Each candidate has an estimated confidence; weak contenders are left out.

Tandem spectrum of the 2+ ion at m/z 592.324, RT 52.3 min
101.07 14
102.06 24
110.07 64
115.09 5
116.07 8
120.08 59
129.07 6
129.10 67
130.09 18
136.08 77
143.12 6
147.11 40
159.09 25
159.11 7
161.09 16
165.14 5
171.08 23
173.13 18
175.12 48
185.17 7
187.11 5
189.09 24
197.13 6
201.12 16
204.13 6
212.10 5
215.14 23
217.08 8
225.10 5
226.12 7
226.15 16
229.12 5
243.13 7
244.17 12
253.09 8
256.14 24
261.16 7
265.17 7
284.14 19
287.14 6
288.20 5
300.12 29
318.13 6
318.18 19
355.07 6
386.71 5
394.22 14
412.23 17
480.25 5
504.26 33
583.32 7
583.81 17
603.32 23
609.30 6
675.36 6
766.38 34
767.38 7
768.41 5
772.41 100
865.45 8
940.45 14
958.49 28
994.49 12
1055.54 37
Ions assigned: imm W (159.09); y1 (175.12); b2 (226.15); y7++ (386.71); b3-H2O (394.22); b3 (412.23); prec-H2O++ (583.32); prec-NH3++ (583.81); y6 (675.36); y7 (772.41); y8 (958.49); y9 (1055.54)
Possible identities: {"KPWPSGGLWR": "99%"}
Modified residues: none
Intensity explained: 27%
Backbone bonds with an ion: 5 of 9
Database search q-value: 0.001
Protein: Papilin (PAPLN, O95428)
Species: Homo sapiens
Precursor neutral mass: 1182.633 Da
Order taken from the database: S5-W9

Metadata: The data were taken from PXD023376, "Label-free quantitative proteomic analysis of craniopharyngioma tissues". The sample material stems from Homo sapiens. Recorded for this sample: material: tumor tissue; clinical group: adamantinomatous craniopharyngioma. The protease here was trypsin. Data were collected with HCD fragmentation on Q Exactive Plus.